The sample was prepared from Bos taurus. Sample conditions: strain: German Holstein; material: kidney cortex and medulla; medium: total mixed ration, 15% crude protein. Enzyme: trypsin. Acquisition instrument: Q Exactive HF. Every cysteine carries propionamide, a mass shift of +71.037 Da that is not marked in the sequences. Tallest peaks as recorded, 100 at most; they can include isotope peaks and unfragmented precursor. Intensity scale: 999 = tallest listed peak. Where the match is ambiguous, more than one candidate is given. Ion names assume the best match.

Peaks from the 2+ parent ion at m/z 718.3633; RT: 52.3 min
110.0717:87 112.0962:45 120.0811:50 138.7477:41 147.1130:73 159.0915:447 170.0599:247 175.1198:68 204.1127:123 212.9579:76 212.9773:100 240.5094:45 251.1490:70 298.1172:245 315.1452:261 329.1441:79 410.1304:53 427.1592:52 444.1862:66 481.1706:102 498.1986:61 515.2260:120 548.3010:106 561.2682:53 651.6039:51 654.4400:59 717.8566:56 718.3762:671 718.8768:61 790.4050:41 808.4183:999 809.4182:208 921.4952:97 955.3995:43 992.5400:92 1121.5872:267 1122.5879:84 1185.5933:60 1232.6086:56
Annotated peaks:
| m/z | ion |
|---|---|
| 147.1130 | y1 |
| 548.3010 | y5 |
| 808.4183 | y7 |
| 921.4952 | y8 |
| 992.5400 | y9 |
| 1121.5872 | y10 |
| 315.1452 | b2 |
| 444.1862 | b3 |
| 515.2260 | b4 |
| 790.4050 | y7-18 |
| 1232.6086 | y11-17 |
| 298.1172 | b2-17 |
| 427.1592 | b3-17 |
| 498.1986 | b4-17 |
| 329.1441 | internal QEA |
| 561.2682 | internal PYTQA |
| 159.0915 | imm. W |
| 809.4182 | y7+i |
| 1122.5879 | y10+i |
Best match: WQEAIPYTQATK [99%]
Backbone bonds with an ion: 6 of 11; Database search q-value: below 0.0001; From protein: Heme oxygenase 1 (HMOX1, Q5E9F2); Protein's organism: Bos taurus; Measured neutral mass: 1434.712 Da